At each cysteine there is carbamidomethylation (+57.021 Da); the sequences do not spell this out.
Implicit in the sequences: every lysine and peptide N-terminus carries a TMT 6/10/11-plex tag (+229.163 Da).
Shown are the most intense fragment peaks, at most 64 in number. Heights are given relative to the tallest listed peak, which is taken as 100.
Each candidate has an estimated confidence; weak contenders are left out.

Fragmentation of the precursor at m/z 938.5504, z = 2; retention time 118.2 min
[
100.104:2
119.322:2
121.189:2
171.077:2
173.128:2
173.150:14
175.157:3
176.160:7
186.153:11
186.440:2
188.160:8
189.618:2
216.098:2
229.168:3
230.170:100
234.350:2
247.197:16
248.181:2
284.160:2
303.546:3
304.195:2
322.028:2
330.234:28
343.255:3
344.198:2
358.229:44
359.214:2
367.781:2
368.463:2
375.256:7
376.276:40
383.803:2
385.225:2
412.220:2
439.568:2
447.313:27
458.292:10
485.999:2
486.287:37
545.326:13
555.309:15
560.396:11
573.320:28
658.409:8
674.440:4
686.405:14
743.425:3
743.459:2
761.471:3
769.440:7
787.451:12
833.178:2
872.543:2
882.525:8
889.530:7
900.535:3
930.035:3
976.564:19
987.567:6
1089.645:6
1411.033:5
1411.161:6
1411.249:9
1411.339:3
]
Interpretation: QQSITISGASNLAK (confidence 99%)
Mods: only the fixed ones; Elemental formula: C75[13C]8H144N20[15N]2O26; Monoisotopic mass: 1875.0831 Da; Precursor error: +1.7 ppm; Bonds covered: 12 of 13; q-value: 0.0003; Taxon: Emiliania huxleyi; Neutral mass: 1875.086 Da; Order not shown by the fragments: G8-A9
Assigned peaks: 376.276 = y1 | 447.313 = y2 | 560.396 = y3 | 674.440 = y4 | 761.471 = y5 | 889.530 = y7 | 976.564 = y8 | 1089.645 = y9 | 545.326 = y9++ | 358.229 = b1 | 486.287 = b2 | 573.320 = b3 | 686.405 = b4 | 787.451 = b5 | 900.535 = b6 | 987.567 = b7 | 743.459 = y5-H2O | 555.309 = b3-H2O | 769.440 = b5-H2O | 882.525 = b6-H2O | 330.234 = a1 | 458.292 = a2 | 658.409 = a4 | 872.543 = a6 | 930.035 = parent-NH3++ | 216.098 = QS internal | 230.170 = tag ion

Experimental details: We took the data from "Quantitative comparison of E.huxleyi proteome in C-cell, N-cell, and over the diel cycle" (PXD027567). Material from Emiliania huxleyi was analysed. Proteolysis: trypsin. Fragmentation was carried out by HCD, with Q Exactive HF as the instrument.